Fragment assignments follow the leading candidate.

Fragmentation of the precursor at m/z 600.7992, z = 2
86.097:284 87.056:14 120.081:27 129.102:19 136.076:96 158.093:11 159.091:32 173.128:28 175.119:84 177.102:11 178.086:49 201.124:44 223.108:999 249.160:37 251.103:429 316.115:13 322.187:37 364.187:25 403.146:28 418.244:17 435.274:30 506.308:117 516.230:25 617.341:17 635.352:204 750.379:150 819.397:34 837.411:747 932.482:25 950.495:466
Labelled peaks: imm. L/I (86.10), imm. F (120.08), imm. Y (136.08), y1-17 (158.09), internal IS-28 (173.13), y1 (175.12), internal IS (201.12), a2 (223.11), b2 (251.10), internal DEA (316.12), y2 (322.19), b3 (364.19), internal SDEA (403.15), y3-17 (418.24), y3 (435.27), y4 (506.31), y5-18 (617.34), y5 (635.35), y6 (750.38), y7-18 (819.40), y7 (837.41), y8-18 (932.48), y8 (950.50)
Rank 1: SYISDEALFR
Confidence: 99%
Alternative assignments: none found
Mods: none
Theoretical neutral mass: 1199.5823 Da
Share of listed intensity explained: 95%
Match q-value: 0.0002
Organism: Verticillium dahliae
Order not fixed by the main ion series: S1-Y2

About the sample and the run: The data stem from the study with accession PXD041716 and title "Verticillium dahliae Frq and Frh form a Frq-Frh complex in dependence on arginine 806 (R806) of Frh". Species: Verticillium dahliae JR2. Recorded for this sample: strain: JR2; material: mycelium; medium: simulated xylem medium; time: 2 days; extract: GFP pull-down eluate. Digest: trypsin. Acquisition was done on Q Exactive HF. Fragments with a clear isotope pattern were recalculated as singly charged ions.